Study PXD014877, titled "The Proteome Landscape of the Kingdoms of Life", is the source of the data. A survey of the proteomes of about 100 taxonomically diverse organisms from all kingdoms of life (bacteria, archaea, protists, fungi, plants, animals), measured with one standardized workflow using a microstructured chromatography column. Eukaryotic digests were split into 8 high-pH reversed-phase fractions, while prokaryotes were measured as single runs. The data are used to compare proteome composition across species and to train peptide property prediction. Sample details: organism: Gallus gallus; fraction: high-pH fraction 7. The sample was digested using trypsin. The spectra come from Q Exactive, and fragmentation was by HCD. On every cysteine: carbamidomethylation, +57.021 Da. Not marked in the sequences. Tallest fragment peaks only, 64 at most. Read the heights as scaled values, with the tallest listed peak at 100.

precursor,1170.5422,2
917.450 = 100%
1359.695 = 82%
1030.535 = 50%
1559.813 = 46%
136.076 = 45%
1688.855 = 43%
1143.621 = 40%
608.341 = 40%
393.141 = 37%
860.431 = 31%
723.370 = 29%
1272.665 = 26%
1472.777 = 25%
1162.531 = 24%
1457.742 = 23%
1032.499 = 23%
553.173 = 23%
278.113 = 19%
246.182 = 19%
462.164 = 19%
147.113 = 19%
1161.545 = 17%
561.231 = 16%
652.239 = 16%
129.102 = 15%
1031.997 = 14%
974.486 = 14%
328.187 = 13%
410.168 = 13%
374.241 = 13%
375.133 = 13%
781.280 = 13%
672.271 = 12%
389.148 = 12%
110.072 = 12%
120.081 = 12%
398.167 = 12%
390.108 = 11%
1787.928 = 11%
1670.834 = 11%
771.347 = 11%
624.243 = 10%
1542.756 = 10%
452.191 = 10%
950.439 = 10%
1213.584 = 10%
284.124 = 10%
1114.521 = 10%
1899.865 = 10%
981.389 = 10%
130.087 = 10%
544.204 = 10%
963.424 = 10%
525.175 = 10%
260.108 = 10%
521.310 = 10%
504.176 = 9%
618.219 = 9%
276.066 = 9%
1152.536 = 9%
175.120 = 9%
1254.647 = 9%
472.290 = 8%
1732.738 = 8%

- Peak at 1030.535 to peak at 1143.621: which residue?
  The step is 113.086; leucine or isoleucine (L/I) has residue mass 113.084 and matches it.

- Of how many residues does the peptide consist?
  Number of residues: 20.

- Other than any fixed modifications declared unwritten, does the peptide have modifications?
  No modifications to list.

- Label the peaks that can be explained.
  Imm-H 110.072
Imm-F 120.081
y1-18 129.102
y1-17 130.087
Imm-Y 136.076
y1 147.113
y2 246.182
internal CV 260.108
internal DC 276.066
b2 278.113
y3 374.241
b3-18 375.133
internal CVE 389.148
internal NDC 390.108
b3 393.141
internal DCVE 504.176
y4 521.310
a4 525.175
b4 553.173
y5 608.341
a5 624.243
b5 652.239
y6 723.370
b6 781.280
y7 860.431
y8 917.450
y17^2 974.486
y9 1030.535
y18^2 1031.997
y18^2 M+1 1032.499
y10 1143.621
prec-18^2 1161.545
y11-18 1254.647
y11 1272.665
y12 1359.695
y13 1472.777
y14 1559.813
y15-18 1670.834
y15 1688.855
b15 1732.738
y16 1787.928

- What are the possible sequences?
  - YNDCVESLSELLGHDSFQVK	99%

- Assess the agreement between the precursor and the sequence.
  theoretical_mz=1170.5443; error=-1.8 ppm.